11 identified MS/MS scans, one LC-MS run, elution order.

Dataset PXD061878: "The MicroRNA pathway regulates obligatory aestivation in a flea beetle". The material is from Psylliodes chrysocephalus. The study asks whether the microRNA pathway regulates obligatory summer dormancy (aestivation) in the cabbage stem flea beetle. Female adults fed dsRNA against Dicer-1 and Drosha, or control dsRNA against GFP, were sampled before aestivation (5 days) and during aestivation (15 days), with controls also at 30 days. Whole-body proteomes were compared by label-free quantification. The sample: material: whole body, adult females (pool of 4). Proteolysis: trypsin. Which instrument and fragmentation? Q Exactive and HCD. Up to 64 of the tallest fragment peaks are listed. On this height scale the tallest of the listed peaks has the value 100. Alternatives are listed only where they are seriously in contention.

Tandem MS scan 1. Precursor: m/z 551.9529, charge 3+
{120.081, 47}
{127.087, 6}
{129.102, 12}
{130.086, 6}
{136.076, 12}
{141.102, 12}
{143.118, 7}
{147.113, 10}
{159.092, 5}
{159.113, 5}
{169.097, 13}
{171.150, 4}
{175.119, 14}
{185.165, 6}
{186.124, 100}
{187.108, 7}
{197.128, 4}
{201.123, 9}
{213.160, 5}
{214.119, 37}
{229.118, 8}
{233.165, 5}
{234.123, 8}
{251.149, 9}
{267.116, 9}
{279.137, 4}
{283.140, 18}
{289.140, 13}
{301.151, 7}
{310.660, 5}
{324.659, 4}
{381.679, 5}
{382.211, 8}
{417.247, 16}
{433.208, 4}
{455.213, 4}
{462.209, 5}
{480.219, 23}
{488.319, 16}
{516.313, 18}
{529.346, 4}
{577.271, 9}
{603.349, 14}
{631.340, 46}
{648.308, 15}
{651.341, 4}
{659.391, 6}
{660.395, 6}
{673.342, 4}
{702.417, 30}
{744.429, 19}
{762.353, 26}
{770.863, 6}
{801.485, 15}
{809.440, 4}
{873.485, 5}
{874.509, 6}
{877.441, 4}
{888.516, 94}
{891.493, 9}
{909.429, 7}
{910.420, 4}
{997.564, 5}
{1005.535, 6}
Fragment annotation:
147.11 → y1
417.25 → y5
516.31 → y6
631.34 → y7
744.43 → y8
891.49 → y9
1005.54 → y10
673.34 → y14++
251.15 → b2
480.22 → b5
577.27 → b6
289.14 → b6++
648.31 → b7
324.66 → b7++
762.35 → b8
381.68 → b8++
909.43 → b9
455.21 → b9++
129.10 → y1-H2O
130.09 → y1-NH3
873.49 → y9-H2O
462.21 → b5-H2O
214.12 → VGG internal
283.14 → PAN internal
120.08 → imm F
Top candidate: LHGGDPANFLDVGGGVK via the M+1 peak
ID confidence: almost certain, 99%
Elemental formula: C73H113N21O23
Explained intensity: 44%
Cleavages seen: 11 of 16
Taxon: Psylliodes chrysocephalus
Measured neutral mass: 1652.837 Da (M+1 peak)

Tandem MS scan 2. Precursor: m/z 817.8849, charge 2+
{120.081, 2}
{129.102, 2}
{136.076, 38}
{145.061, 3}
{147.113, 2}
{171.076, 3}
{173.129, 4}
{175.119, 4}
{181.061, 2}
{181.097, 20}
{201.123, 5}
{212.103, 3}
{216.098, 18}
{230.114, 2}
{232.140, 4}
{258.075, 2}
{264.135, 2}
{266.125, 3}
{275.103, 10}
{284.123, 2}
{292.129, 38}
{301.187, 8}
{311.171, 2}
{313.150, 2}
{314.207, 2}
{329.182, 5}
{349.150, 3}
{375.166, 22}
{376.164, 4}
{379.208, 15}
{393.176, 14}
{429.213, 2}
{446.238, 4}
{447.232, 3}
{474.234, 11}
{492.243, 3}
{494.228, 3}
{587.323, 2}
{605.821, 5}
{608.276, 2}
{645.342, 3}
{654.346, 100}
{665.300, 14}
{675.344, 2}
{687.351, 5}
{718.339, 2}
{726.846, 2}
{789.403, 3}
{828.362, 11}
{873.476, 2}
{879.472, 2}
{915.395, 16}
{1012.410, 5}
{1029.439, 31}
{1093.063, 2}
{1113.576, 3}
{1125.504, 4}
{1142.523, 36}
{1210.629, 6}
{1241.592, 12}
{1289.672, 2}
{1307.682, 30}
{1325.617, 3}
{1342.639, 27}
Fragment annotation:
175.12 → y1
232.14 → y2
379.21 → y3
608.28 → y5
665.30 → y6
828.36 → y7
915.40 → y8
1029.44 → y9
1142.52 → y10
1241.59 → y11
1342.64 → y12
292.13 → b2
393.18 → b3
492.24 → b4
1012.41 → y9-NH3
1125.50 → y10-NH3
1325.62 → y12-NH3
726.85 → y13-H2O++
275.10 → b2-NH3
375.17 → b3-H2O
474.23 → b4-H2O
587.32 → b5-H2O
264.14 → a2
173.13 → TV-CO internal
201.12 → TV internal
212.10 → QT-H2O internal
230.11 → QT internal
311.17 → QTV-H2O internal
314.21 → TVL internal
329.18 → QTV internal
120.08 → imm F
136.08 → imm Y
Top candidate: YQTVLNSYGNDFGR via the M+1 peak
ID confidence: almost certain, 99%
Elemental formula: C72H104N20O24
Explained intensity: 58%
Cleavages seen: 11 of 13
Taxon: Psylliodes chrysocephalus
Measured neutral mass: 1633.755 Da (M+1 peak)

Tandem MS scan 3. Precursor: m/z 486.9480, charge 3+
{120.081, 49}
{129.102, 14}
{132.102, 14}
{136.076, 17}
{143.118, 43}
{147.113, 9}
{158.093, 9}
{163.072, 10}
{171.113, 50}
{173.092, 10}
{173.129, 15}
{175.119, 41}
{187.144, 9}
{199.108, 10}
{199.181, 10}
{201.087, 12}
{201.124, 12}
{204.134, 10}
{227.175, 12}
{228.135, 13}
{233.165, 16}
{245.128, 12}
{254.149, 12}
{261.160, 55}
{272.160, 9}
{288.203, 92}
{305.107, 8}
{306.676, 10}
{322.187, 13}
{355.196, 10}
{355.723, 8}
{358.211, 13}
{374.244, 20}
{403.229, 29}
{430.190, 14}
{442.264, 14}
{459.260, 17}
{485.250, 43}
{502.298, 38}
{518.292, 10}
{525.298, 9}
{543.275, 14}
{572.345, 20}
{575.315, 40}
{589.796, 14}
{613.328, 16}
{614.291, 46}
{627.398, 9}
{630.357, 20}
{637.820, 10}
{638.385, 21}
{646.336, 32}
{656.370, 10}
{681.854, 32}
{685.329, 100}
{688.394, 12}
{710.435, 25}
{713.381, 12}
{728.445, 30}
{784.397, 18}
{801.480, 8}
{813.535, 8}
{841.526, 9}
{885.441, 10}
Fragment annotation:
147.11 → y1
204.13 → y2
518.29 → y6
575.32 → y7
688.39 → y8
801.48 → y9
430.19 → b4
543.28 → b5
656.37 → b6
129.10 → y1-H2O
Top candidate: SDINILLLGGTGVGK via the M+2 peak
ID confidence: highly likely, 85%
Elemental formula: C64H113N17O21
Explained intensity: 11%
Cleavages seen: 8 of 14
Taxon: Psylliodes chrysocephalus
Measured neutral mass: 1457.822 Da (M+2 peak)

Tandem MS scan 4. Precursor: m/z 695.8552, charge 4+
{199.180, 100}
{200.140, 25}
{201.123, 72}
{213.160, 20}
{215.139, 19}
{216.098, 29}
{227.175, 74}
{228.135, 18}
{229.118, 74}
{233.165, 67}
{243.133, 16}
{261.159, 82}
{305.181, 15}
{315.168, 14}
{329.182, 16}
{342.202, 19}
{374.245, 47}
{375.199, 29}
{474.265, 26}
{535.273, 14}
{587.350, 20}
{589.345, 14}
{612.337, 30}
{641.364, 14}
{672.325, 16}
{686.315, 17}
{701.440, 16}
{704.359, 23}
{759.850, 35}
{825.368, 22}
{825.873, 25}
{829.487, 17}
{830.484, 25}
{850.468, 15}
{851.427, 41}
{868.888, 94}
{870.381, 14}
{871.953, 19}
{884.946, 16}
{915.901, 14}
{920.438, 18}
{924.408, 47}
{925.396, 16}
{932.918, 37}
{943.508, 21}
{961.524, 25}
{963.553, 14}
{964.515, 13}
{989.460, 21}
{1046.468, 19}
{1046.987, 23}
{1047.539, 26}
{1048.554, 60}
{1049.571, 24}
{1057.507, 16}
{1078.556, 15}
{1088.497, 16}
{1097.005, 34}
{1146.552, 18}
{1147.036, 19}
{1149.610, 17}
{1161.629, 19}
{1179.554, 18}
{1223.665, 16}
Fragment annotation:
305.18 → y3
535.27 → y5
672.33 → y6
920.44 → y8
1057.51 → y9
686.32 → y12++
759.85 → y13++
825.37 → y14++
868.89 → y15++
932.92 → y16++
989.46 → y17++
1046.47 → y18++
1097.01 → y19++
1146.55 → y20++
227.18 → b2
374.25 → b3
200.14 → y2-H2O
201.12 → y2-NH3
924.41 → y16-NH3++
1088.50 → y19-NH3++
199.18 → a2
213.16 → LV internal
216.10 → TN internal
228.14 → NL internal
233.17 → LF-CO internal
261.16 → LF internal
315.17 → VTN internal
329.18 → TNL internal
825.87 → y14++ isotope
Top candidate: ILFLVTNLQSMFNAEHTFHTESAK via the M+2 peak
ID confidence: almost certain, 99%
Elemental formula: C126H192N32O37S
Explained intensity: 57%
Cleavages seen: 16 of 23
Taxon: Psylliodes chrysocephalus
Measured neutral mass: 2779.392 Da (M+2 peak)

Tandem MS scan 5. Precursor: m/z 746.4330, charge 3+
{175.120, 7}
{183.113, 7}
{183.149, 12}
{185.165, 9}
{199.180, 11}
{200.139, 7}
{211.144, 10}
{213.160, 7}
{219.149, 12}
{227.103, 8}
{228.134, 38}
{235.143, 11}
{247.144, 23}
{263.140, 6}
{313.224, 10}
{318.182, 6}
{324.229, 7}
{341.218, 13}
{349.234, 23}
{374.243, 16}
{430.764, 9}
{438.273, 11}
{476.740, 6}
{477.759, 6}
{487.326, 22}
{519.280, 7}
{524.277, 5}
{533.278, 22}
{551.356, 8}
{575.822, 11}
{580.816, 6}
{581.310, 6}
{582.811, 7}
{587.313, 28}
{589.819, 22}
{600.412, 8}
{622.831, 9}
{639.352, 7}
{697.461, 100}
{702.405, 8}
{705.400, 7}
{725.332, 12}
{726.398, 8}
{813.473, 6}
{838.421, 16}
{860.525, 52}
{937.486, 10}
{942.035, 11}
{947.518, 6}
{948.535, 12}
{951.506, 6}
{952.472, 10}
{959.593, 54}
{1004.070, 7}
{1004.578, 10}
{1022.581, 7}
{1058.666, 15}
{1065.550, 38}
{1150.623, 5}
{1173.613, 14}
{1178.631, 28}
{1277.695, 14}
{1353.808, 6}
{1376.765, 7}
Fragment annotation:
374.24 → y3
487.33 → y4
600.41 → y5
697.46 → y6
349.23 → y6++
860.53 → y7
430.76 → y7++
959.59 → y8
1058.67 → y9
948.54 → y17++
228.13 → b3
341.22 → b4
726.40 → b7
937.49 → b10
1065.55 → b11
533.28 → b11++
1178.63 → b12
589.82 → b12++
1277.70 → b13
639.35 → b13++
1376.77 → b14
524.28 → b11-H2O++
580.82 → b12-H2O++
581.31 → b12-NH3++
200.14 → a3
313.22 → a4
183.15 → PI-CO internal
185.17 → LV-CO internal
211.14 → PI internal
213.16 → LV internal
235.14 → VY-CO internal
263.14 → VY internal
324.23 → PIL internal
438.27 → PILN internal
551.36 → PILNL internal
Top candidate: GGLITFHGPGQLVVYPILNLK via the M+1 peak
ID confidence: almost certain, 99%
Elemental formula: C107H170N26O26
Explained intensity: 70%
Cleavages seen: 12 of 20
Taxon: Psylliodes chrysocephalus
Measured neutral mass: 2236.277 Da (M+1 peak)

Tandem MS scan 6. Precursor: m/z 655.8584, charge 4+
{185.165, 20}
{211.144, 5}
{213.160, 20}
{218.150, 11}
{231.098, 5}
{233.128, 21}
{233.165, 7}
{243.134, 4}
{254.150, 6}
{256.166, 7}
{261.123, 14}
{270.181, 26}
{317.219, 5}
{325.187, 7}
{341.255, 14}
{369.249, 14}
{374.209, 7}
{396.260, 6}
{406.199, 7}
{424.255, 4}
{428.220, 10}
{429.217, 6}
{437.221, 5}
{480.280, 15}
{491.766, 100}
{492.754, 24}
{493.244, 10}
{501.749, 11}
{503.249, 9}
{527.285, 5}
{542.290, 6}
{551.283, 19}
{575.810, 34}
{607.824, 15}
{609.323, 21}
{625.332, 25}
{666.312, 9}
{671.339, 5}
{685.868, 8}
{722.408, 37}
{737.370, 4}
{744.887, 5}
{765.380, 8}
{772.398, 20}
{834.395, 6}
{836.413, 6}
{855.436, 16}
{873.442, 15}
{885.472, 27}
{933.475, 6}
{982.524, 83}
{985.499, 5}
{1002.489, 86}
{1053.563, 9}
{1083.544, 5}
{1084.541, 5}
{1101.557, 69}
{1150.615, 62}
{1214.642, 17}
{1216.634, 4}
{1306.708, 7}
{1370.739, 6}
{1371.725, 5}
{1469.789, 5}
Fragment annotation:
218.15 → y2
317.22 → y3
480.28 → y4
609.32 → y5
722.41 → y6
885.47 → y7
982.52 → y8
491.77 → y8++
1053.56 → y9
527.29 → y9++
1150.62 → y10
575.81 → y10++
1306.71 → y12
396.26 → b4
625.33 → b6
772.40 → b7
873.44 → b8
1002.49 → b9
501.75 → b9++
1101.56 → b10
551.28 → b10++
1214.64 → b11
607.82 → b11++
1370.74 → b13
685.87 → b13++
1469.79 → b14
855.44 → b8-H2O
428.22 → b8-H2O++
1083.54 → b10-H2O
185.17 → VI-CO internal
211.14 → PI internal
213.16 → VI internal
231.10 → TE internal
233.13 → PY-CO internal
243.13 → LE internal
254.15 → GVP internal
256.17 → VGV internal
261.12 → PY internal
270.18 → IVG internal
325.19 → PIN internal
369.25 → VIVG internal
374.21 → PYL internal
406.20 → YLE internal
503.25 → PYLE internal
666.31 → PYLEY internal
671.34 → PAPYLE internal
765.38 → PYLEYV internal
1084.54 → b10-H2O isotope
Top candidate: KGPINDFTEVIVGVPAPYLEYVAK via the M+1 peak
ID confidence: almost certain, 99%
Elemental formula: C124H191N27O35
Explained intensity: 89%
Cleavages seen: 18 of 23
Taxon: Psylliodes chrysocephalus
Measured neutral mass: 2619.404 Da (M+1 peak)

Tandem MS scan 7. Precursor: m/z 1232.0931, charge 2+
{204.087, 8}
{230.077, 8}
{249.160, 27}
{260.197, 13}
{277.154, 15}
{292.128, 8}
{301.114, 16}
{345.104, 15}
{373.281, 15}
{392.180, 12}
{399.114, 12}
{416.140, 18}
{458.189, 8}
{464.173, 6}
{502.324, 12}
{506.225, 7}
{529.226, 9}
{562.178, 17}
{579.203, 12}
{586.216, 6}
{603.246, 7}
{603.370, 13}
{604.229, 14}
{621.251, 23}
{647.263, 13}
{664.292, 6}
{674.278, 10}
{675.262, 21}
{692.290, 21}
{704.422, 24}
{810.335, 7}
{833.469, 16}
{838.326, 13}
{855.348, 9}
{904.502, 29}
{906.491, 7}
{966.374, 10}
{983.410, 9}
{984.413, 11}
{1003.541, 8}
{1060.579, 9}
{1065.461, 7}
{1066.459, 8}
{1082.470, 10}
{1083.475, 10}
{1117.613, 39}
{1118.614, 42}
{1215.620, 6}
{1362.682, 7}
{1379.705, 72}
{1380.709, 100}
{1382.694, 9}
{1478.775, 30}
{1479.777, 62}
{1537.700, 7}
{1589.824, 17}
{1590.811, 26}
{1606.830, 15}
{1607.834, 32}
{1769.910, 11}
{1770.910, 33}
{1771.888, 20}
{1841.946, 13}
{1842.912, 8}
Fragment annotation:
260.20 → y2
373.28 → y3
502.32 → y4
603.37 → y5
704.42 → y6
833.47 → y7
904.50 → y8
1060.58 → y10
1117.61 → y11
1379.71 → y13
1478.78 → y14
1606.83 → y15
1769.91 → y16
277.15 → b2
392.18 → b3
506.23 → b4
621.25 → b5
692.29 → b6
855.35 → b7
983.41 → b8
1082.47 → b9
1215.62 → y12-NH3
1362.68 → y13-NH3
1589.82 → y15-NH3
603.25 → b5-H2O
604.23 → b5-NH3
674.28 → b6-H2O
675.26 → b6-NH3
838.33 → b7-NH3
966.37 → b8-NH3
1065.46 → b9-NH3
249.16 → a2
664.29 → a6
230.08 → DN internal
292.13 → YQ internal
301.11 → NDA internal
345.10 → DND internal
416.14 → DNDA internal
458.19 → LDND internal
984.41 → b8 isotope
1066.46 → b9-NH3 isotope
1083.48 → b9 isotope
1118.61 → y11 isotope
1380.71 → y13 isotope
1479.78 → y14 isotope
1607.83 → y15 isotope
1770.91 → y16 isotope
Top candidate: YLDNDAYQVFDGGVAETTELLK via the M+2 peak
ID confidence: almost certain, 99%
Elemental formula: C110H165N25O39
Explained intensity: 83%
Cleavages seen: 17 of 21
Taxon: Psylliodes chrysocephalus
Measured neutral mass: 2462.172 Da (M+2 peak)

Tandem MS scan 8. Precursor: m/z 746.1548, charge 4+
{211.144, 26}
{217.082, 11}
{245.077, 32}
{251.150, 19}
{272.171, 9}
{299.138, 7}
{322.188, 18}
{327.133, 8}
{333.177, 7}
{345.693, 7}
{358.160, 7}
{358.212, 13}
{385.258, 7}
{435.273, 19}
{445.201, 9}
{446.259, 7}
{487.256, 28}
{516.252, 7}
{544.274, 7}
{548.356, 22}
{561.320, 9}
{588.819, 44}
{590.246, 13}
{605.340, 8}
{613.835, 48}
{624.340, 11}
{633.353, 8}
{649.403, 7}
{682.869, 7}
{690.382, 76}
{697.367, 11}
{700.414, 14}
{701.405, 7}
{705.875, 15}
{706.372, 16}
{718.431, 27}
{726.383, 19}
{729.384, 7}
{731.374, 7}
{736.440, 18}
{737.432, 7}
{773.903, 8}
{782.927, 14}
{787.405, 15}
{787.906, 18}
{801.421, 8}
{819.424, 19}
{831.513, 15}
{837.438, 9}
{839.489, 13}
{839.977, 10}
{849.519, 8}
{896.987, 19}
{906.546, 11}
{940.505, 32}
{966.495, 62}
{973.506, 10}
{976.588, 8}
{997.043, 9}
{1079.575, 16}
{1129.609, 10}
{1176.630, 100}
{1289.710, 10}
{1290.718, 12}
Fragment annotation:
333.18 → y3
446.26 → y4
690.38 → y6
345.69 → y6++
819.42 → y7
966.50 → y8
1079.58 → y9
1176.63 → y10
588.82 → y10++
1289.71 → y11
251.15 → b2
322.19 → b3
435.27 → b4
548.36 → b5
649.40 → b6
736.44 → b7
849.52 → b8
906.55 → b9
561.32 → b11++
633.35 → b13++
801.42 → y7-H2O
718.43 → b7-H2O
831.51 → b8-H2O
624.34 → b13-H2O++
705.88 → b14-H2O++
706.37 → b14-NH3++
787.41 → b15-H2O++
837.44 → b16-NH3++
211.14 → LP internal
299.14 → YY-CO internal
327.13 → YY internal
358.21 → PIF internal
487.26 → PIFE internal
544.27 → PFLEG internal
731.37 → PIFEPF internal
787.91 → b15-H2O++ isotope
1290.72 → y11 isotope
Top candidate: IHALITSIGNTGSYYVLPIFEPFLEGK via the M+2 peak
ID confidence: almost certain, 99%
Elemental formula: C142H215N31O39
Explained intensity: 67%
Cleavages seen: 18 of 26
Taxon: Psylliodes chrysocephalus
Measured neutral mass: 2980.590 Da (M+2 peak)

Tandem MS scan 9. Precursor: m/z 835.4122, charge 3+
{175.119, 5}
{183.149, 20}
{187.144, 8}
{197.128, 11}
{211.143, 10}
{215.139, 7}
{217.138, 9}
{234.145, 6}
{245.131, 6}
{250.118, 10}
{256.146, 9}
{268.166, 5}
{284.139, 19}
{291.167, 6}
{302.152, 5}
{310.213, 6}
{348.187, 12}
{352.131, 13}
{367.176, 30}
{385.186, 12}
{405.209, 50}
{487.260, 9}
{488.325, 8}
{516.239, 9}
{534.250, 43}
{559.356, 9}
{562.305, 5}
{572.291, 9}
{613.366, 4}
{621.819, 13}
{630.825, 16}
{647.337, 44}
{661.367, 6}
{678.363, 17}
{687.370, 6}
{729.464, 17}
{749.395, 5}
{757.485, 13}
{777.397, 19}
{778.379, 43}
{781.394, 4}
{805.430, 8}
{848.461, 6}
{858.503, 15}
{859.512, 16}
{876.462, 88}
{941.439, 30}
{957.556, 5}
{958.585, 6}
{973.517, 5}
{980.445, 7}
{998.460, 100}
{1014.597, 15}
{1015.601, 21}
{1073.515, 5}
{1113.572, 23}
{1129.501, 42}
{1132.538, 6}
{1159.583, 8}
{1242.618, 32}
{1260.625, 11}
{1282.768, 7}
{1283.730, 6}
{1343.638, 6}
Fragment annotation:
234.15 → y2
291.17 → y3
348.19 → y4
405.21 → y5
534.25 → y6
647.34 → y7
778.38 → y8
941.44 → y9
998.46 → y10
1129.50 → y11
1343.64 → y13
197.13 → b2
310.21 → b3
661.37 → b6
805.43 → b8
876.46 → b9
973.52 → b10
1159.58 → b11
516.24 → y6-H2O
980.45 → y10-H2O
1242.62 → b12-H2O
848.46 → a9
183.15 → PL-CO internal
187.14 → TL-CO internal
211.14 → PL internal
215.14 → TL internal
217.14 → LM-CO internal
245.13 → LM internal
256.15 → PW-CO internal
284.14 → PW internal
302.15 → LMG internal
352.13 → MGY internal
367.18 → PWT-H2O internal
385.19 → PWT internal
562.31 → PLFGF internal
Top candidate: VPLFGFSGAPWTLMGYMIEGGGSK via the M+2 peak
ID confidence: almost certain, 99%
Elemental formula: C117H172N26O31S2
Explained intensity: 70%
Cleavages seen: 17 of 23
Taxon: Psylliodes chrysocephalus
Measured neutral mass: 2503.215 Da (M+2 peak)

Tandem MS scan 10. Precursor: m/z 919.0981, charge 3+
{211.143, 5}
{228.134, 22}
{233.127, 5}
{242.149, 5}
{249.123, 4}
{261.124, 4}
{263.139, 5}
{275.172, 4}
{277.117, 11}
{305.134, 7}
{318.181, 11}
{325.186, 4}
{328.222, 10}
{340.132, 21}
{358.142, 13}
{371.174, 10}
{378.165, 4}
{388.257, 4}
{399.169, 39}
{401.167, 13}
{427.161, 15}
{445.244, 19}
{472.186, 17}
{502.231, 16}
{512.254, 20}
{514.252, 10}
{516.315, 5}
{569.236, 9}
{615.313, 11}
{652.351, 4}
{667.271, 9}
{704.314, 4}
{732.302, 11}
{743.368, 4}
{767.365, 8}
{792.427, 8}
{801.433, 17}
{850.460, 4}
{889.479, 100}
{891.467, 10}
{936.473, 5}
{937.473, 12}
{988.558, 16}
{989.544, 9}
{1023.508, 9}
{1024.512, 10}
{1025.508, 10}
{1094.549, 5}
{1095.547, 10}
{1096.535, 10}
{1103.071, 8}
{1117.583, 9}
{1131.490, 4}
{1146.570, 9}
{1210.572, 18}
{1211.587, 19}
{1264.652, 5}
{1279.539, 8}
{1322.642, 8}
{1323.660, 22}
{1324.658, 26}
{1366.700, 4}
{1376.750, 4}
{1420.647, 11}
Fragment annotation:
275.17 → y2
388.26 → y3
516.32 → y4
792.43 → y6
889.48 → y7
445.24 → y7++
988.56 → y8
1117.58 → y9
1264.65 → y10
472.19 → b4-NH3
569.24 → b5-NH3
732.30 → b6-NH3
325.19 → LNP internal
378.17 → TFE internal
502.23 → PFEQ internal
615.31 → PFEQI internal
667.27 → PYYNE internal
743.37 → PFEQIQ internal
Top candidate: C(cam)TLNPYYNESFTFEVPFEQIQK via the M+1 peak
ID confidence: highly likely, 90%
Elemental formula: C127H180N28O39S
Explained intensity: 34%
Cleavages seen: 8 of 21
Taxon: Psylliodes chrysocephalus
Measured neutral mass: 2754.272 Da (M+1 peak)

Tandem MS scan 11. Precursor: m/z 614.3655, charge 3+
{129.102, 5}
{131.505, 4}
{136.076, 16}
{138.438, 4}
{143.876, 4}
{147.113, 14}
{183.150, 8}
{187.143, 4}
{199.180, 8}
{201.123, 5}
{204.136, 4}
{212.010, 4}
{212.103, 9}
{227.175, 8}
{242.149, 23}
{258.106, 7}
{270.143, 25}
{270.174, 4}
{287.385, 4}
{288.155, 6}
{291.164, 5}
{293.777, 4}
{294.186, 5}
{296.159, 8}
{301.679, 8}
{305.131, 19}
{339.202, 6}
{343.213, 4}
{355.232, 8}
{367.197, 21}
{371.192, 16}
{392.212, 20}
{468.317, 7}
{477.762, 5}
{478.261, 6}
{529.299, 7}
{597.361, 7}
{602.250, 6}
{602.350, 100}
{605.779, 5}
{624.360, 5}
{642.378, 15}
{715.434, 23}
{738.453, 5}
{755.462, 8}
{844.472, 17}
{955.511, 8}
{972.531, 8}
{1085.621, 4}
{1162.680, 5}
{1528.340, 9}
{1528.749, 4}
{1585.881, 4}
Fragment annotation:
147.11 → y1
204.14 → y2
291.16 → y3
392.21 → y4
602.35 → y6
301.68 → y6++
715.43 → y7
844.47 → y8
972.53 → y9
1085.62 → y10
288.16 → b3
529.30 → b5
642.38 → b6
755.46 → b7
129.10 → y1-H2O
955.51 → y9-NH3
477.76 → y9-H2O++
478.26 → y9-NH3++
270.14 → b3-H2O
624.36 → b6-H2O
199.18 → IL-CO internal
201.12 → SI internal
227.18 → IL internal
242.15 → LQ internal
258.11 → QE internal
355.23 → ILQ internal
371.19 → LQE internal
468.32 → ILQL internal
Top candidate: SSILQLLLQELPITSGK via the M+1 peak
ID confidence: almost certain, 99%
Elemental formula: C83H146N20O26
Explained intensity: 69%
Cleavages seen: 12 of 16
Taxon: Psylliodes chrysocephalus
Measured neutral mass: 1840.075 Da (M+1 peak)